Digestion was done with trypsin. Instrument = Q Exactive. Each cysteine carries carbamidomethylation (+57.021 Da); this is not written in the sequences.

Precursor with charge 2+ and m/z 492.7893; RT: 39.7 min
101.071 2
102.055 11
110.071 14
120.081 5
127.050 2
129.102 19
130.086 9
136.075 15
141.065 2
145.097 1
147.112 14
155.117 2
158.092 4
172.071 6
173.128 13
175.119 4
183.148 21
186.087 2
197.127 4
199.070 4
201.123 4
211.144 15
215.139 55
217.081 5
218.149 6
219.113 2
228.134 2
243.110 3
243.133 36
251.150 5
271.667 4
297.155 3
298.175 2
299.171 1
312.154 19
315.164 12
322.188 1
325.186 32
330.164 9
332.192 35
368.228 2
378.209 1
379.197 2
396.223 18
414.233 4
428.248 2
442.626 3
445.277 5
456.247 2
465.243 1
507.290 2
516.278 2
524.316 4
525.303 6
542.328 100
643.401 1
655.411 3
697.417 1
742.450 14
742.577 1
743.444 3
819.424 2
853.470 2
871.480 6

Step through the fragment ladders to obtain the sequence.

Charge 2+ and m/z 492.7893 put the neutral mass of the precursor at 983.564 Da.

y series, read from the C-terminus, starting from water plus a proton (19.018):
y1 147.112: +128.094 = K
y2 218.149: +71.037 = A
y3 332.192: +114.043 = N
y4 445.277: +113.085 = L/I
y5 542.328: +97.051 = P
y6 655.411: +113.083 = L/I
y7 742.450: +87.039 = S
y8 871.480: +129.030 = E
Difference between MH+ and the last y ion: 113.09 = L/I

b series | from N-terminus | start H+ (1.007):
b2 243.133: +242.126 = a gap consistent with E + L/I, or K + N
b3 330.164: +87.031 = S

It matches IESIPINAK, which is 983.565 Da by calculation. These steps cannot tell L from I.

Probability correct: 0.99
Assigned peaks: 542.328 = y5; 215.139 = a2; 243.133 = b2; 332.192 = y3; 325.186 = internal-PIN; 183.148 = internal-IP-CO; 312.154 = b3-H2O; 129.102 = y1-H2O; 396.223 = internal-PINA; 211.144 = internal-IP; 742.450 = y7; 147.112 = y1; 315.164 = y3-NH3; 102.055 = Imm-E; 330.164 = b3; 130.086 = y1-NH3; 218.149 = y2; 525.303 = y5-NH3; 871.480 = y8; 445.277 = y4; 217.081 = internal-ES; 199.070 = internal-ES-H2O; 201.123 = y2-NH3; 158.092 = internal-NA-CO; 271.667 = y5²⁺; 655.411 = y6; 298.175 = internal-SIP; 186.087 = internal-NA; 853.470 = y8-H2O; 228.134 = internal-IN; 428.248 = y4-NH3; 299.171 = internal-INA